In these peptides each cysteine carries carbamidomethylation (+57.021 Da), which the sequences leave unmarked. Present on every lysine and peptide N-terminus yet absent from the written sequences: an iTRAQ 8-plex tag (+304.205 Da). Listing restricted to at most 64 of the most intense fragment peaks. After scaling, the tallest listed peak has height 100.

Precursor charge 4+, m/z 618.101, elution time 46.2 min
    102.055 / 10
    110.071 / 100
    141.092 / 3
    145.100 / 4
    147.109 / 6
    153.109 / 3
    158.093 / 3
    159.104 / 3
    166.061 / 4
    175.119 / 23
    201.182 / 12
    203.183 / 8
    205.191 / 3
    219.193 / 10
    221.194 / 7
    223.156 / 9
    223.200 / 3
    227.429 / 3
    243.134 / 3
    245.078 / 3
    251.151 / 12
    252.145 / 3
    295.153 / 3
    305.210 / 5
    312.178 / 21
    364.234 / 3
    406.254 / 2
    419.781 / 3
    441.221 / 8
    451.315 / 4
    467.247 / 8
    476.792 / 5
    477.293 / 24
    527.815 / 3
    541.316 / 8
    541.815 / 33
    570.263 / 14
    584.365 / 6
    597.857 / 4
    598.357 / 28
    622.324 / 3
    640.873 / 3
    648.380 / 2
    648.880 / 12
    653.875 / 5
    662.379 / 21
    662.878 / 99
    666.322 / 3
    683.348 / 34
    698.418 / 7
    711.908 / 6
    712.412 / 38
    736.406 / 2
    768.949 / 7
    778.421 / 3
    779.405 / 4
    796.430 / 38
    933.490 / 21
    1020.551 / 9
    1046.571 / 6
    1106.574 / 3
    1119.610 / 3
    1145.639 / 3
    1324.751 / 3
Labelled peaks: 175.12: y1 +R; 312.18: y2 +H; 441.22: y3 +E; 570.26: y4 +E; 683.35: y5 +I; 796.43: y6 +L; 933.49: y7 +H; 467.25: y7(2+); 1046.57: y8 +I; 1145.64: y9 +V; 406.25: b1 +T; 419.78: b2(2+) +K; 477.29: b3(2+) +D; 541.82: b4(2+) +E; 598.36: b5(2+) +L; 1324.75: b6 +E; 662.88: b6(2+); 712.41: b7(2+) +V; 768.95: b8(2+) +I; 158.09: y1-NH3; 295.15: y2-NH3; 666.32: y5-NH3; 778.42: y6-H2O; 779.41: y6-NH3; 653.88: b6-H2O(2+); 223.16: internal IH-CO; 243.13: internal EL; 245.08: internal DE; 251.15: internal IH; 364.23: internal IHL; 102.06: immonium E; 110.07: immonium H; 305.21: intact tag
First choice: TKDELEVIHLIEEHR
Reliability: 99%
Modified residues: only the fixed ones; Monoisotopic mass: 2468.3848 Da; Explained intensity: 77%; Bonds covered: 14 of 14; Order taken from the database: none

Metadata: Sampled organism(s): Capra hircus. Recorded for this sample: strain: Anhui white goat; material: ovary; itraq mix: prepubertal and pubertal ovaries. The peptides come from proteins digested with trypsin. The spectra were recorded on Q Exactive HF.